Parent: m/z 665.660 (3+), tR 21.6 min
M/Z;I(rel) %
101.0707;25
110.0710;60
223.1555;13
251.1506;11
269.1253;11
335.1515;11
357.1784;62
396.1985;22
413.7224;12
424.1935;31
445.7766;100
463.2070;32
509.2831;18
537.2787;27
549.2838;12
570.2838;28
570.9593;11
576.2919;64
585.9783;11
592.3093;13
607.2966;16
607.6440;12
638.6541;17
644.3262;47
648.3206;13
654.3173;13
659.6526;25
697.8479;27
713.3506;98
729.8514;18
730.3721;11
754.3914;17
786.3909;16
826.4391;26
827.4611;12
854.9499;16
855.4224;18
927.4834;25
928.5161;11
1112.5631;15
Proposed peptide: GTQHIM[+15.9949]QAGQTLHLQC[+57.0215]R 99%
Chemical formula: C81H135N29O26S2 | Intensity explained: 73% | Protein: Vascular endothelial growth factor receptor 1 (FLT1, P17948) | Protein positions: 38-54 | Protein's organism: Homo sapiens
Annotation: y5 713.3506, y4 576.2919, y5^2+ 357.1784, immonium H 110.0710, precursor-64^3+ 644.3262, y3 463.2070, b4 424.1935, y14^3+ 570.2838, y12-64^2+ 697.8479, b5 537.2787, y6 826.4391, immonium Q 101.0707, y7 927.4834, precursor-18^3+ 659.6526, a4 396.1985, a5 509.2831, y12^2+ 729.8514, y13-64^2+ 754.3914, y13^2+ 786.3909, y9 1112.5631, y10^2+ 592.3093, internal-HI-28 223.1555, y6^2+ 413.7224, internal-HI 251.1506, b3-18 269.1253, y2 335.1515

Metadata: The sample originates from Homo sapiens. The sample was digested using trypsin. How were the ions fragmented? By HCD.